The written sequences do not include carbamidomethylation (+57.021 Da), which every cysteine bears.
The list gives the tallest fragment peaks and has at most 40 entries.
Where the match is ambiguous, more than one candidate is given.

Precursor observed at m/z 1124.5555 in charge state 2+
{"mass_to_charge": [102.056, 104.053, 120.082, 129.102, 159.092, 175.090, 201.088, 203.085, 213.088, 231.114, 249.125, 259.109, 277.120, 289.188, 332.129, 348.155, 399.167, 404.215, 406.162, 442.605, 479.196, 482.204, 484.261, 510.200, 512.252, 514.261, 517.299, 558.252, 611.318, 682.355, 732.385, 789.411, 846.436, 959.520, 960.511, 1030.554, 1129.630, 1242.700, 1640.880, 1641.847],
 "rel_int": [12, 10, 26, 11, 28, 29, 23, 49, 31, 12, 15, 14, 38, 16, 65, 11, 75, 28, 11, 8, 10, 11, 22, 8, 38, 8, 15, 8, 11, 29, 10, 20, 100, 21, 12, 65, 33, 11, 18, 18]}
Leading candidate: MAEFEPDWIVAIGGGSALDAAK (prob. 99%)
Elemental formula: C101H154N24O32S
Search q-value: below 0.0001
Residues the ladder does not order: M1-A2, P6-W8, G15-A17, A20-K22
Fragment matches: {"y3": 289.188, "y4": 404.215, "y5": 517.299, "y8": 732.385, "y9": 789.411, "y10": 846.436, "y11": 959.520, "y12": 1030.554, "y13": 1129.630, "y14": 1242.700, "y17": 1640.880, "b2": 203.085, "b3": 332.129, "b4": 479.196, "y1-H2O": 129.102, "a2": 175.090, "int(AE)": 201.088, "int(PD)": 213.088, "int(EF-CO)": 249.125, "int(EF-H2O)": 259.109, "int(EF)": 277.120, "int(AEF)": 348.155, "int(PDW)": 399.167, "int(EFE)": 406.162, "int(PDWI)": 512.252, "int(PDWIV)": 611.318, "int(PDWIVA)": 682.355, "Imm-E": 102.056, "Imm-M": 104.053, "Imm-F": 120.082, "Imm-W": 159.092}

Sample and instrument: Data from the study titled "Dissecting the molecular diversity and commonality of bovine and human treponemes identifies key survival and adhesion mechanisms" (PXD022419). Conditions of this sample: material: cell pellet. Protein digestion was performed with trypsin. The peptides were measured on Q Exactive.